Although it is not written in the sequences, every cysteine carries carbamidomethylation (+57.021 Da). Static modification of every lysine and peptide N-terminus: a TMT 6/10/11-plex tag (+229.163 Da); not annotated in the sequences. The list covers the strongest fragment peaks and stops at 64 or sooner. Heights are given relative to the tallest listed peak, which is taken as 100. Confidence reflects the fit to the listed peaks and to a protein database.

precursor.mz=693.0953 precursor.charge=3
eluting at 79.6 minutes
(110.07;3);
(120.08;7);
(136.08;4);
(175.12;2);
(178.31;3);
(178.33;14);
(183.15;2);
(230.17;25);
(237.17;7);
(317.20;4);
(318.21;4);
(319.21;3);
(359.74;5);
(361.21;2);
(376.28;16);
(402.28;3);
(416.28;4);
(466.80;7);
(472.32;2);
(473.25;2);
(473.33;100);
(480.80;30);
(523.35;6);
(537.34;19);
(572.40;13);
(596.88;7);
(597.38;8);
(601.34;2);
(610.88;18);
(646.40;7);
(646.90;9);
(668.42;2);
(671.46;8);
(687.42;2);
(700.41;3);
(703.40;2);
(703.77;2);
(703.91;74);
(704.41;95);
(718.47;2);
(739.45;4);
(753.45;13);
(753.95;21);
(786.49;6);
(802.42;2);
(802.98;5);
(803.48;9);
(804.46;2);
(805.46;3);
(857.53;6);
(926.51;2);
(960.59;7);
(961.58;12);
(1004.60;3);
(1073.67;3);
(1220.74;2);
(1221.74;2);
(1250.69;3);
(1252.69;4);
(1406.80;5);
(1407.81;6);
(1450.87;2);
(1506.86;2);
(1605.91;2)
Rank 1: MKIELFADVVPK, probability 0.99
Modified residues: only the fixed ones
Elemental formula: C89[13C]12H168N17[15N]3O23S
Intensity explained: 81%
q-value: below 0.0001
Protein: Peptidyl-prolyl cis-trans isomerase H (PPIH, O43447)
Precursor neutral mass: 2076.264 Da
Residues whose order the peaks leave open: none
Peak annotations: 376.28 y1, 473.33 y2, 237.17 y2^2, 572.40 y3, 671.46 y4, 786.49 y5, 857.53 y6, 1004.60 y7, 361.21 b1, 718.47 b2, 359.74 b2^2, 416.28 b3^2, 960.59 b4, 480.80 b4^2, 1073.67 b5, 537.34 b5^2, 1220.74 b6, 610.88 b6^2, 646.40 b7^2, 1406.80 b8, 703.91 b8^2, 753.45 b9^2, 802.98 b10^2, 687.42 precursor-NH3^3, 120.08 immonium F, 230.17 tag ion, 646.90 b7^2 iso1, 704.41 b8^2 iso1, 753.95 b9^2 iso1, 803.48 b10^2 iso1, 1221.74 b6 iso1, 1407.81 b8 iso1

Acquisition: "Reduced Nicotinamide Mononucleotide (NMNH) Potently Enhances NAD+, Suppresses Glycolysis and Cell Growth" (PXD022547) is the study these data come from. Sample organism: Homo sapiens. Digestion of the proteins employed trypsin. The instrument was Orbitrap Fusion Lumos, and the fragmentation method was HCD.